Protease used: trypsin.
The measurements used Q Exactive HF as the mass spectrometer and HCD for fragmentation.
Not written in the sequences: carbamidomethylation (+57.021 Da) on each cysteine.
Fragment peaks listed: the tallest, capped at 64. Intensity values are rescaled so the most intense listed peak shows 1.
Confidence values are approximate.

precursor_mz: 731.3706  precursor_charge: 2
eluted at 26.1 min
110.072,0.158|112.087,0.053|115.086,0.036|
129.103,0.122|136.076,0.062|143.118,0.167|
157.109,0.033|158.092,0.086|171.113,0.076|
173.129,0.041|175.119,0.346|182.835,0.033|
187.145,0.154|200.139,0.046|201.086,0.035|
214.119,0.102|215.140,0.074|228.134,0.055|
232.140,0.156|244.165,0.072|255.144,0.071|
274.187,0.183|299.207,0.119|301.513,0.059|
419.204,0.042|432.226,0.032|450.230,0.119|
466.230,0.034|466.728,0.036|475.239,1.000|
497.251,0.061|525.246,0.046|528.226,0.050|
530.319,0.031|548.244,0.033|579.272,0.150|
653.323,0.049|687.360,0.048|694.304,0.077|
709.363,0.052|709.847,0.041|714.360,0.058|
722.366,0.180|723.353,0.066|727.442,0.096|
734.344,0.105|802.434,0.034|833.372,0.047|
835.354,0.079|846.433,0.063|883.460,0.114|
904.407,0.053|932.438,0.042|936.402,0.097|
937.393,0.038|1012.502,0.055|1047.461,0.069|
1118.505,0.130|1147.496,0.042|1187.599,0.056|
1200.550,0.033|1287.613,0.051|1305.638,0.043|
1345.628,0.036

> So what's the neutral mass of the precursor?
1460.727 Da, where the mass equals 2 times (m/z − 1.00728).

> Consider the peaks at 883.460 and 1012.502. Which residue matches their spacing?
Here the gap is 129.042, a match for glutamate (E) with its residue mass of 129.043.

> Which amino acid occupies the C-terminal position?
That is arginine (R).

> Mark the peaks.
475.239: y8^2, 175.119: y1, 722.366: parent-H2O^2, 143.118: internal GI-CO, 579.272: y5, 1118.505: y10-NH3, 129.103: a2, 450.230: y4, 883.460: b9, 214.119: b3, 158.092: y1-NH3, 694.304: y6, 171.113: internal GI, 1047.461: y9-NH3, 1012.502: b10, 228.134: internal GGI, 112.087: imm. R-NH3, 1287.613: b13, 653.323: y12^2, 833.372: y7-NH3, 1305.638: y12, 932.438: y8-NH3, 1345.628: y13-NH3, 466.728: y8-NH3^2, 466.230: y8-H2O^2, 157.109: y1-H2O, 432.226: y4-H2O

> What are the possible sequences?
* VGGIADVRDETSSR, 0.99

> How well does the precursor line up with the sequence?
That is an error of +3.2 ppm, since the calculated m/z is 731.3682.

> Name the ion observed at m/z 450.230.
The ion at m/z 450.230 is y4, corresponding to the last 4 residues (TSSR), charge 1+.

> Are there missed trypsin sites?
1, located after R8.

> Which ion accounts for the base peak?
Peak m/z 475.239 -> y8^2: the last 8 residues (VRDETSSR), charge 2+.